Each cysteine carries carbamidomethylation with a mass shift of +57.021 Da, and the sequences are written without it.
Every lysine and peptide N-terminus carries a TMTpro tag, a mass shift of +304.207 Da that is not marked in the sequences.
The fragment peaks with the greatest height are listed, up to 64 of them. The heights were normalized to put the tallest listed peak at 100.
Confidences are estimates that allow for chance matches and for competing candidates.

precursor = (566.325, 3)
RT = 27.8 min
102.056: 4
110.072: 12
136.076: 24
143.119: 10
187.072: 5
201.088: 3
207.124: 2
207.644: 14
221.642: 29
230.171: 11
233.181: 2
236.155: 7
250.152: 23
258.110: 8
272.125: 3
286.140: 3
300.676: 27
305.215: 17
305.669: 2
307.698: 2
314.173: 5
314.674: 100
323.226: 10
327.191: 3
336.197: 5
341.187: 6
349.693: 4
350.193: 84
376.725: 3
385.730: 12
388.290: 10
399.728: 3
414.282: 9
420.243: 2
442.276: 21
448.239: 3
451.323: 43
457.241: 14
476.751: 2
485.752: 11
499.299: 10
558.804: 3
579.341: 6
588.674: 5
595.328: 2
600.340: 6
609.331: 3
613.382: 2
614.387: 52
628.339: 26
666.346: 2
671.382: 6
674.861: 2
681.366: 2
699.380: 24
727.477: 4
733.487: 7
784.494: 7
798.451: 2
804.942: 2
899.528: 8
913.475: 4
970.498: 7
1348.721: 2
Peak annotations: y1+ +K 451.323 | y2+ +Y 614.387 | y2++ 307.698 | y3+ +L 727.477 | y4+ +G 784.494 | y5+ +D 899.528 | b1+ +H 442.276 | b1++ 221.642 | b2+ +G 499.299 | b2++ 250.152 | b3+ +E 628.339 | b3++ 314.674 | b4+ +A 699.380 | b4++ 350.193 | b5+ +V 798.451 | b5++ 399.728 | b6+ +D 913.475 | b6++ 457.241 | b7+ +G 970.498 | b7++ 485.752 | b3-H2O++ 305.669 | b4-H2O+ 681.366 | b4-H2O++ 341.187 | b6-H2O++ 448.239 | b7-H2O++ 476.751 | a1+ 414.282 | a3+ 600.340 | a4+ 671.382 | GE internal 187.072 | EA internal 201.088 | GEA internal 258.110 | VDG internal 272.125 | AVD internal 286.140 | immonium E 102.056 | immonium H 110.072 | immonium Y 136.076 | tag ion 305.215
Proposed sequence: HGEAVDGLYK
Est. probability: 0.99
Theoretical neutral mass: 1695.9441 Da; Observed mass: 1695.953 Da

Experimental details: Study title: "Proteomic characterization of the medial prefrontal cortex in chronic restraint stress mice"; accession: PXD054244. The sample was obtained from Mus musculus. The sample: material: medial prefrontal cortex. Proteins were cut into peptides with trypsin. Instrument: Orbitrap Fusion Lumos.